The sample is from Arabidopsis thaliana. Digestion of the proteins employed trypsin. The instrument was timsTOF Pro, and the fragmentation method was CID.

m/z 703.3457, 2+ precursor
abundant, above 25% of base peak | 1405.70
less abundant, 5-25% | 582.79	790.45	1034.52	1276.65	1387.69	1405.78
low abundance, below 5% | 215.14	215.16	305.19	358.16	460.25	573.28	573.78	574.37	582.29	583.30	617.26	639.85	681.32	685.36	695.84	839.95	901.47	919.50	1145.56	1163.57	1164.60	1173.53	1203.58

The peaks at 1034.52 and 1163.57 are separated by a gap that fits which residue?
A gap of 129.05 fits glutamate (E), residue mass 129.04.

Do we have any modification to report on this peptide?
No reportable modification.

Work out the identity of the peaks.
215.14: a2 | 460.25: y8^2 | 573.28: y10-H2O^2 | 573.78: y10-NH3^2 | 574.37: y5 | 582.29: y10^2 | 790.45: y7 | 919.50: y8 | 1034.52: y9 | 1145.56: y10-H2O | 1163.57: y10 | 1276.65: y11 | 1405.70: p

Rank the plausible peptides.
EIEDETDRITGK
Match confidence: high